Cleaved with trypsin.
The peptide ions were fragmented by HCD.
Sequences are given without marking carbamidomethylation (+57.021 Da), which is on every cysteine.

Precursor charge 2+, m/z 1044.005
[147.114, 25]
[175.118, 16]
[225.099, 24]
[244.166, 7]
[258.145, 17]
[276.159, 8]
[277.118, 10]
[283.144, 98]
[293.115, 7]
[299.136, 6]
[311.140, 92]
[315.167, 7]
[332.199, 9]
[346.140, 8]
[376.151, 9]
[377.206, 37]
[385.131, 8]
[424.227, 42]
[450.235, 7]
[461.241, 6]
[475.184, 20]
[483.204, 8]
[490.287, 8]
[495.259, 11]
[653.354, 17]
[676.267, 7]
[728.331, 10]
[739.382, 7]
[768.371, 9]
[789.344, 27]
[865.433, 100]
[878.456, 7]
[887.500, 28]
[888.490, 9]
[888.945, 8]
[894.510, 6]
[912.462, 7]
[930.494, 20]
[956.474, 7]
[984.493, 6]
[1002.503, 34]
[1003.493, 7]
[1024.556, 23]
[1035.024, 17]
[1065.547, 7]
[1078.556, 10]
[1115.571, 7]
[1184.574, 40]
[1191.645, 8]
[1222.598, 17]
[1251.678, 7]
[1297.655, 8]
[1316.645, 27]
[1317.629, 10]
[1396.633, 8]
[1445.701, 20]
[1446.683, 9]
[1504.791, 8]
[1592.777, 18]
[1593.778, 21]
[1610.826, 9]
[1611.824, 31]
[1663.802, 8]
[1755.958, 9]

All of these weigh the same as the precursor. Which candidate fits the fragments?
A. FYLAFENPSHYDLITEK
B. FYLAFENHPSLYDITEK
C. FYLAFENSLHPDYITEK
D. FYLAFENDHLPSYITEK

C, namely FYLAFENSLHPDYITEK. Number of matched b and y ions: 12 for A, 14 for B, 18 for C and 13 for D.

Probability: 90%
Annotation: 147.114 is y1, 258.145 is y2-H2O, 276.159 is y2, 277.118 is internal FE, 283.144 is a2, 311.140 is b2, 315.167 is internal NSL, 332.199 is internal LAF, 376.151 is internal PDY, 377.206 is y3, 424.227 is b3, 461.241 is internal LAFE, 490.287 is y4, 495.259 is b4, 653.354 is y5, 768.371 is y6, 865.433 is y7, 888.945 is y15(2+), 984.493 is y8-H2O, 1002.503 is y8, 1035.024 is precursor-H2O(2+), 1115.571 is y9, 1184.574 is y10-H2O, 1222.598 is b10, 1316.645 is y11, 1445.701 is y12, 1592.777 is y13, 1593.778 is y13+i, 1663.802 is y14